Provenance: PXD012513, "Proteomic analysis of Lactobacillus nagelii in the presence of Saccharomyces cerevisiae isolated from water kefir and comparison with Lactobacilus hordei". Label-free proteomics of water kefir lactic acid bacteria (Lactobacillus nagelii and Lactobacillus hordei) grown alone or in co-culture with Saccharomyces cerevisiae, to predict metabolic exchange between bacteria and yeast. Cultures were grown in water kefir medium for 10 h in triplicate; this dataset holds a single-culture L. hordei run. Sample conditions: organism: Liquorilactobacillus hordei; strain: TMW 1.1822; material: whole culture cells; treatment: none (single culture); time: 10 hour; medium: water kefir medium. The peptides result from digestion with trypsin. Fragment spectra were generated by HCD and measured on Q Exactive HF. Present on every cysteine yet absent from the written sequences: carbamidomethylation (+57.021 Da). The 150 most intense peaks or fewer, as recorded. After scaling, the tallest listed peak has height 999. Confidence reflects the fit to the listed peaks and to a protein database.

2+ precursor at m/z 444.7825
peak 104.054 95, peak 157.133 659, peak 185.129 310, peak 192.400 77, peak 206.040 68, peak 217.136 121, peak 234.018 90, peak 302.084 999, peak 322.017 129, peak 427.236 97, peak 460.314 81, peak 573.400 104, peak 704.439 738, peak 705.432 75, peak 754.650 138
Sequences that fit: {"ALMLLSLK": "strong, 90%"}
Molecular formula: C41H77N9O10S
Monoisotopic mass: 887.5514 Da
Share of listed intensity explained: 53%
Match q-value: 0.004
From protein: Phosphoglycerate dehydrogenase (BSQ49_04515, A0A3S6QNG4)
Stretches of unproven order: A1-L2, L5-K8
Peak identities: 704.439 is y6 | 157.133 is a2 | 185.129 is b2 | 573.400 is y5 | 104.054 is M immonium | 460.314 is y4